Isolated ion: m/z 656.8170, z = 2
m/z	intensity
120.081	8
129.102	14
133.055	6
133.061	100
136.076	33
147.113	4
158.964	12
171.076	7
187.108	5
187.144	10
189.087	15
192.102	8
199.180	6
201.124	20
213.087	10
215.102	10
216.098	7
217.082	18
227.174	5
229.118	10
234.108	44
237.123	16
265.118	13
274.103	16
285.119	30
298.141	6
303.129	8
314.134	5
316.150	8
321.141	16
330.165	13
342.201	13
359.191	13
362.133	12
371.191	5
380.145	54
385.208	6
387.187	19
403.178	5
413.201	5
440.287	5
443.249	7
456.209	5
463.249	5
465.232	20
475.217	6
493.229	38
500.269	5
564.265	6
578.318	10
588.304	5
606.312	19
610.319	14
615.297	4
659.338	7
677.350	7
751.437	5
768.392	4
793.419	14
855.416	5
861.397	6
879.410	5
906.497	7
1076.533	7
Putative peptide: YTDLIASDISTN (0.99)
Monoisotopic mass: 1311.6194 Da
Error: +0.0 ppm
Cleavages seen: 9 of 11
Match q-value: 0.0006
Species: Nitrososphaera viennensis
Observed mass: 1311.619 Da
Specificity: one end was not made by the enzyme
Marked peaks:
| m/z | ion |
|---|---|
| 133.061 | y1 +N |
| 234.108 | y2 +T |
| 321.141 | y3 +S |
| 265.118 | b2 +YT |
| 380.145 | b3 +D |
| 493.229 | b4 +L |
| 606.312 | b5 +I |
| 677.350 | b6 +A |
| 879.410 | b8 +SD |
| 216.098 | y2-H2O |
| 217.082 | y2-NH3 |
| 303.129 | y3-H2O |
| 362.133 | b3-H2O |
| 475.217 | b4-H2O |
| 588.304 | b5-H2O |
| 659.338 | b6-H2O |
| 861.397 | b8-H2O |
| 237.123 | a2 |
| 465.232 | a4 |
| 578.318 | a5 |
| 171.076 | int(ST-H2O) |
| 189.087 | int(ST) |
| 199.180 | int(LI-CO) |
| 201.124 | int(IS) |
| 227.174 | int(LI) |
| 229.118 | int(DL) |
| 274.103 | int(ASD) |
| 298.141 | int(SDI-H2O) |
| 316.150 | int(SDI) |
| 330.165 | int(TDL) |
| 342.201 | int(DLI) |
| 387.187 | int(IASD) |
| 443.249 | int(TDLI) |
| 136.076 | immonium Y |

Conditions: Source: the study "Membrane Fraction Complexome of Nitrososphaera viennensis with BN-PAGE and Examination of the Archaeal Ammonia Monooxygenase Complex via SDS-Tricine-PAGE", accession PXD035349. Sample organism: Nitrososphaera viennensis EN76. Conditions of this sample: strain: EN76; material: membrane fraction; medium: freshwater medium with ammonium chloride and pyruvate; setting: continuous bioreactor culture; extract: n-dodecyl-beta-D-maltoside solubilised membrane proteins, gel bands. Digestion was done with trypsin. The measurements were made on Q Exactive HF. These are deconvoluted peaks, so an ion of higher charge, the precursor included, can appear at its 1+ m/z.